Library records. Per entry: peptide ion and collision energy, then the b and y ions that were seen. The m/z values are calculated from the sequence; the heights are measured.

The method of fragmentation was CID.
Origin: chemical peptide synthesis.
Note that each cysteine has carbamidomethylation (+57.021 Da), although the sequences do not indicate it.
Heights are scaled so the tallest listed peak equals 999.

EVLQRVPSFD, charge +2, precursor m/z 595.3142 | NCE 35
'229.118' '30' "b2"
'281.113' '90' "y2"
'342.202' '20' "b3"
'368.145' '10' "y3"
'411.745' '20' "b7^2"
'424.717' '30' "y7^2"
'455.261' '30' "b8^2"
'465.198' '999' "y4"
'470.261' '50' "b4"
'481.259' '190' "y8^2"
'528.795' '300' "b9^2"
'530.793' '20' "y9^2"
'564.266' '130' "y5"
'626.362' '80' "b5"
'720.367' '160' "y6"
'725.430' '709' "b6"
'822.483' '10' "b7"
'848.426' '120' "y7"
'909.515' '70' "b8"
'961.510' '120' "y8"
'1056.584' '10' "b9"

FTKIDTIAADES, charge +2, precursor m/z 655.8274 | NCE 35
'235.092' '40' "y2"
'249.123' '40' "b2"
'350.119' '110' "y3"
'377.218' '50' "b3"
'421.157' '110' "y4"
'445.753' '40' "b8^2"
'481.271' '40' "b9^2"
'490.302' '100' "b4"
'492.194' '440' "y5"
'531.769' '10' "y10^2"
'538.785' '350' "b10^2"
'582.293' '20' "y11^2"
'603.306' '799' "b11^2"
'605.329' '280' "b5"
'706.377' '220' "b6"
'819.461' '999' "b7"
'821.352' '80' "y8"
'890.498' '450' "b8"
'934.436' '90' "y9"
'961.535' '559' "b9"
'1062.531' '120' "y10"
'1076.562' '370' "b10"
'1205.605' '20' "b11"

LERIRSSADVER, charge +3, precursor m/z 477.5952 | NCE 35
'175.119' '190' "y1"
'243.134' '30' "b2"
'304.162' '30' "y2"
'334.714' '140' "b5^2"
'378.230' '40' "b6^2"
'382.183' '20' "y7^2"
'399.235' '70' "b3"
'403.230' '460' "y3"
'421.746' '20' "b7^2"
'457.264' '50' "b8^2"
'460.233' '100' "y8^2"
'512.319' '10' "b4"
'514.778' '999' "b9^2"
'516.775' '170' "y9^2"
'518.257' '130' "y4"
'564.312' '130' "b10^2"
'589.294' '80' "y5"
'594.826' '10' "y10^2"
'628.833' '519' "b11^2"
'659.347' '10' "y11^2"
'676.326' '60' "y6"
'763.358' '100' "y7"

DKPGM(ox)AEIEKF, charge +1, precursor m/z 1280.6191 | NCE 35
'616.276' '20' "b6"
'665.350' '20' "y5"
'736.388' '40' "y6"
'745.319' '70' "b7"
'858.403' '130' "b8"
'883.423' '10' "y7"
'940.444' '90' "y8"
'987.445' '250' "b9"
'1037.497' '659' "y9"
'1115.540' '619' "b10"
'1165.592' '999' "y10"

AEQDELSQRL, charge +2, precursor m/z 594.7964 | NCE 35
'201.087' '54' "b2"
'288.203' '140' "y2"
'329.146' '107' "b3"
'373.214' '21' "y6^2"
'416.262' '204' "y3"
'444.173' '86' "b4"
'494.757' '505' "y8^2"
'503.294' '623' "y4"
'529.249' '999' "b9^2"
'559.278' '64' "y9^2"
'573.215' '236' "b5"
'616.378' '301' "y5"
'686.299' '311' "b6"
'745.420' '107' "y6"
'773.331' '97' "b7"
'860.447' '236' "y7"
'901.390' '75' "b8"
'988.506' '97' "y8"
'1057.491' '21' "b9"

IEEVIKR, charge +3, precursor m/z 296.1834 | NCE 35
'175.119' '20' "y1"
'243.134' '40' "b2"
'258.187' '50' "y4^2"
'303.214' '20' "y2"
'322.708' '180' "y5^2"
'372.177' '10' "b3"
'387.229' '999' "y6^2"
'416.298' '20' "y3"

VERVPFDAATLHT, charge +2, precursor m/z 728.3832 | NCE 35
'257.124' '140' "y2"
'370.208' '40' "y3"
'385.219' '90' "b3"
'457.740' '20' "b8^2"
'471.256' '50' "y4"
'484.288' '100' "b4"
'486.743' '10' "y9^2"
'493.259' '20' "b9^2"
'542.293' '50' "y5"
'543.783' '70' "b10^2"
'581.341' '60' "b5"
'600.325' '40' "b11^2"
'613.330' '300' "y6"
'614.328' '260' "y11^2"
'668.854' '999' "b12^2"
'678.849' '80' "y12^2"
'843.436' '649' "b7"
'914.473' '80' "b8"
'972.479' '110' "y9"
'985.510' '140' "b9"
'1071.547' '40' "y10"
'1086.558' '160' "b10"
'1199.642' '809' "b11"

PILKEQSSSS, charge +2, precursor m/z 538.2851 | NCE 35
'193.082' '70' "y2"
'211.144' '300' "b2"
'280.114' '20' "y3"
'324.228' '140' "b3"
'355.216' '10' "b6^2"
'367.146' '50' "y4"
'398.732' '40' "b7^2"
'433.217' '90' "y8^2"
'442.248' '110' "b8^2"
'452.323' '60' "b4"
'485.764' '270' "b9^2"
'489.759' '10' "y9^2"
'495.205' '110' "y5"
'581.366' '50' "b5"
'624.247' '40' "y6"
'709.424' '220' "b6"
'752.342' '230' "y7"
'796.456' '120' "b7"
'865.426' '999' "y8"
'883.488' '190' "b8"
'970.520' '30' "b9"
'978.510' '70' "y9"

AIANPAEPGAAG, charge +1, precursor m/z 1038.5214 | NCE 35
'370.208' '10' "b4"
'372.188' '120' "y5"
'501.230' '30' "y6"
'538.298' '40' "b6"
'667.341' '999' "b7"
'669.320' '220' "y8"
'764.394' '20' "b8"
'783.363' '100' "y9"
'821.415' '70' "b9"
'854.400' '40' "y10"
'892.452' '360' "b10"
'963.489' '549' "b11"